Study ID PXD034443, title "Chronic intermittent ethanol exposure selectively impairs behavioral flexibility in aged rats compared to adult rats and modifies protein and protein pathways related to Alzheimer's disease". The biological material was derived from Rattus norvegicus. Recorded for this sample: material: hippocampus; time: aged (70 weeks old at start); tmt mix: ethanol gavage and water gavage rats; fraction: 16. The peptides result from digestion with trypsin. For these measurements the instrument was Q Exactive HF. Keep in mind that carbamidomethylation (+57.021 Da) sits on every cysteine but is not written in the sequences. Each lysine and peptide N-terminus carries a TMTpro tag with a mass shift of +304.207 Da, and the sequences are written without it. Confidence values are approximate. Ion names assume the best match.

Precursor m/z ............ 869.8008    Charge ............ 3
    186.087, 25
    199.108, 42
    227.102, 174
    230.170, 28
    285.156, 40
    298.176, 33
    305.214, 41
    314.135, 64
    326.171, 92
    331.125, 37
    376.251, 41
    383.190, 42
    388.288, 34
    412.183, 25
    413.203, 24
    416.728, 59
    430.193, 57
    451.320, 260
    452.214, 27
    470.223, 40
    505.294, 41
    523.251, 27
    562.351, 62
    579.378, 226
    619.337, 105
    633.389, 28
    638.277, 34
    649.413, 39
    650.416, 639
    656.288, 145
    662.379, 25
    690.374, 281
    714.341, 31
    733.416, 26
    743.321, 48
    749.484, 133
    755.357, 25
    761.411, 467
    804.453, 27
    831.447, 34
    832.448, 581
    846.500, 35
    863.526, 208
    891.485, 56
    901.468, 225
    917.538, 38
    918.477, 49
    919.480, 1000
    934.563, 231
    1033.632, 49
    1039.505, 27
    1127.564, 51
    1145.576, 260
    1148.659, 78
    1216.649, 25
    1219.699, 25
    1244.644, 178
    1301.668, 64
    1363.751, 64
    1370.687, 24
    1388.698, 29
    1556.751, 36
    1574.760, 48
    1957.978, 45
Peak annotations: int NA at 186.09, int PE-CO at 199.11, int PE at 227.10, int VAN at 285.16, whole tag at 305.21, int SPE at 314.14, int PEV at 326.17, int GSAD at 331.13, b(1) at 376.25, int PEVG at 383.19, int SPEV at 413.20, y(1) at 451.32, int PEVGS at 470.22, b(2) at 505.29, y(2)-NH3 at 562.35, y(2) at 579.38, b(3) at 619.34, y(3)-NH3 at 633.39, y(3) at 650.42, a(4) at 662.38, b(4) at 690.37, a(5) at 733.42, y(4) at 749.48, b(5) at 761.41, a(6) at 804.45, b(6) at 832.45, y(5)-NH3 at 846.50, y(5) at 863.53, a(7) at 891.49, b(7)-H2O at 901.47, y(6)-NH3 at 917.54, b(7) at 919.48, y(6) at 934.56, y(7) at 1033.63, b(9)-H2O at 1127.56, b(9) at 1145.58, y(8) at 1148.66, a(10) at 1216.65, y(9) at 1219.70, b(10) at 1244.64, b(11) at 1301.67, y(11) at 1363.75, b(12)-H2O at 1370.69, b(12) at 1388.70, b(14)-H2O at 1556.75, b(14) at 1574.76, b(18) at 1957.98
Match: AENAAASPEVGSADVANVAQK
Assignment confidence: very strong, 99%
Formula: C98[13C]14H185N27[15N]4O39 | Error: +0.3 ppm | Explained intensity: 90% | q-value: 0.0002 | Neutral mass: 2606.381 Da | Residues whose order the peaks leave open: P8-E9